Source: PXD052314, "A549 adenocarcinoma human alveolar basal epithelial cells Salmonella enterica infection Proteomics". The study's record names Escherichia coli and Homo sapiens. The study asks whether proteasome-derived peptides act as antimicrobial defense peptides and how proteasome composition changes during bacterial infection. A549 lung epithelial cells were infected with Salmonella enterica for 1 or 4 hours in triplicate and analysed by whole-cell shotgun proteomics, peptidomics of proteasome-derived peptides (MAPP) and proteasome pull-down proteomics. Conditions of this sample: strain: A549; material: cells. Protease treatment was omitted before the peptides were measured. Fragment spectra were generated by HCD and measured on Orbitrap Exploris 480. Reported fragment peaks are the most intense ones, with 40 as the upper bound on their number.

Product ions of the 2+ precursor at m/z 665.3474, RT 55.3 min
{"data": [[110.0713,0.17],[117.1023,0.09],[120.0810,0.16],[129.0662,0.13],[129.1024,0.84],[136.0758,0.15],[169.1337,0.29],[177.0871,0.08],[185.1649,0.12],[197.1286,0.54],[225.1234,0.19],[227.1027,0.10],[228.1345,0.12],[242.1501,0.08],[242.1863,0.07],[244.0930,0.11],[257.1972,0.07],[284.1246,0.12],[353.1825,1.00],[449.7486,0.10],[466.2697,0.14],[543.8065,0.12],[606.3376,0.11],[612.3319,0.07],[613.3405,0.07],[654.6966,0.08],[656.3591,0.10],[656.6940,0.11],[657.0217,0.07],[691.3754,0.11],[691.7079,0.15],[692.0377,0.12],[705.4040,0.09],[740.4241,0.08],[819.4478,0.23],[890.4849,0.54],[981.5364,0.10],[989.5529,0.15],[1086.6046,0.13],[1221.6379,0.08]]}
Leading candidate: AGDPVANVRFNVA (confidence 99%)
Mods: none; Molecular formula: C58H92N18O18; Monoisotopic mass: 1328.6837 Da; Precursor error: -2.6 ppm; Cleavages seen: 7 of 12; Source protein: Serine/threonine-protein phosphatase 2A 65 kDa regulatory subunit A alpha isoform (PPP2R1A, P30153); Protein positions: 529-541; Observed mass: 1328.680 Da
Explained peaks:
| m/z | ion |
|---|---|
| 120.08 | imm(F) |
| 129.07 | b2 |
| 244.09 | b3 |
| 543.81 | y10^2 |
| 606.34 | y5 |
| 705.40 | y6 |
| 819.45 | y7 |
| 890.48 | y8 |
| 989.55 | y9 |
| 1086.60 | y10 |